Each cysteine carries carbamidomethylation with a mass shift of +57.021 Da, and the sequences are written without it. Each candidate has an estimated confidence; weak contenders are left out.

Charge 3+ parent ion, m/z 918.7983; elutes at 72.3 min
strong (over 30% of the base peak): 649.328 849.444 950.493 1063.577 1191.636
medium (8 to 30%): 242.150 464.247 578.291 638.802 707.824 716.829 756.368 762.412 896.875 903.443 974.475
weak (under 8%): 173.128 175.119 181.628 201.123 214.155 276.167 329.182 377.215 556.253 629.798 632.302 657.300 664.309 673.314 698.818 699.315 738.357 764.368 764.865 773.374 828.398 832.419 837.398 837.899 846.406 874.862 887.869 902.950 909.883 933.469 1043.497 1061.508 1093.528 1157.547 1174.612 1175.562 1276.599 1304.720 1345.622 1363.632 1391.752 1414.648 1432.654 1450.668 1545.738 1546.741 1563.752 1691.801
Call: FAAEHTVFASNTSSLQITSIANSTTR
Confidence: 0.99
PTMs: none
Precursor mass error: +4.0 ppm
Matched intensity: 84%
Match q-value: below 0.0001
Precursor neutral mass: 2753.373 Da
Order taken from the database: F1-H5, N11-T12
Peaks accounted for: TV-CO internal at 173.13; y1 at 175.12; TV internal at 201.12; LQ-CO internal at 214.16; LQ internal at 242.15; y2 at 276.17; SLQ internal at 329.18; y3 at 377.22; y4 at 464.25; b5 at 556.25; y5 at 578.29; b12-H2O++ at 629.80; y6-NH3 at 632.30; b12++ at 638.80; y6 at 649.33; b6 at 657.30; b13-H2O++ at 673.31; b14-H2O++ at 716.83; b7-H2O at 738.36; b7 at 756.37; y7 at 762.41; b15-H2O++ at 773.37; y8-NH3 at 832.42; b16-H2O++ at 837.40; b16-NH3++ at 837.90; b16++ at 846.41; y8 at 849.44; b17++ at 902.95; b8 at 903.44; y9-NH3 at 933.47; y9 at 950.49; b9 at 974.48; b10-H2O at 1043.50; b10 at 1061.51; y10 at 1063.58; b11-H2O at 1157.55; y11-NH3 at 1174.61; y11 at 1191.64; b12 at 1276.60; y12 at 1304.72; b13-H2O at 1345.62; b13 at 1363.63; y13 at 1391.75; b14-H2O at 1432.65; b14 at 1450.67; b15-H2O at 1545.74; b15-H2O iso1 at 1546.74; b15 at 1563.75; b16 at 1691.80

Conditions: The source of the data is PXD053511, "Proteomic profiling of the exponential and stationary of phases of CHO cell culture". The biological material was derived from Cricetulus griseus. A non-antibody-producing CHO-K1GS cell line was grown in shake flasks to compare the proteome of exponential and stationary growth phases. Cells were harvested at 96 h (exponential, n = 4 flasks) and at 168 h (stationary, n = 4 flasks) after seeding. Experimental condition: strain: CHO-K1GS (non-antibody producing); material: cell pellet; medium: CD FortiCHO with 4 mM L-glutamine; treatment: cycloheximide before harvest; dose: 100 µg/ml for 5 min; time: 96 h (exponential phase). Enzyme: trypsin. Measured on Orbitrap Eclipse (HCD).